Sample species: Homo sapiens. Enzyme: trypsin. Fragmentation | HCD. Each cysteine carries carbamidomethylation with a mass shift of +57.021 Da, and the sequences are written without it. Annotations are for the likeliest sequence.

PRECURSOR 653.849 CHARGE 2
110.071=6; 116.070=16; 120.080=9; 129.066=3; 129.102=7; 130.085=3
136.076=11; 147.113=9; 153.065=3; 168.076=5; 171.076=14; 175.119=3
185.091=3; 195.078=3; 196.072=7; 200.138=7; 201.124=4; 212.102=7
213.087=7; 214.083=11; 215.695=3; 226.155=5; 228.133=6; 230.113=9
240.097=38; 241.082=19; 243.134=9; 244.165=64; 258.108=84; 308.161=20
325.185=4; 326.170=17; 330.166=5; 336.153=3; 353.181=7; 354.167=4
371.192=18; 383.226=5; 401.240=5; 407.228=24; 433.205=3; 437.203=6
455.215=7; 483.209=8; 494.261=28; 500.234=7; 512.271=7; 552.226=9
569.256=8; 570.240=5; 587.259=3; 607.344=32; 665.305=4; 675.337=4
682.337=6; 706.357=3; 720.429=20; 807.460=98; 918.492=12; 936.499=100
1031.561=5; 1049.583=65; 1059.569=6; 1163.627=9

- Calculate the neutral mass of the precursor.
  Subtract 1.00728 from the m/z and multiply the result by 2: 1305.683 Da.

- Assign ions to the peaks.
  147.113  y1 +K
244.165  y2 +P
407.228  y3 +Y
494.261  y4 +S
607.344  y5 +L
720.429  y6 +I
807.460  y7 +S
936.499  y8 +E
1049.583  y9 +L
1163.627  y10 +N
258.108  b2 +(+42.01)-TN
371.192  b3 +L
500.234  b4 +E
129.102  y1-H2O
130.085  y1-NH3
226.155  y2-H2O
918.492  y8-H2O
240.097  b2-H2O
241.082  b2-NH3
353.181  b3-H2O
354.167  b3-NH3
483.209  b4-NH3
569.256  b5-H2O
570.240  b5-NH3
682.337  b6-H2O
116.070  a1
230.113  a2
200.138  int NL-CO
201.124  int SI
228.133  int NL
243.134  int LE
330.166  int LES
401.240  int SILS
136.076  Imm-Y

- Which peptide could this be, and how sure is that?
  (+42.01)-TNLESILSYPK
Confidence: 0.99
Other possibilities: none in contention

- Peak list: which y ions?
  y1, y2, y3, y4, y5, y6, y7, y8, y9 and y10.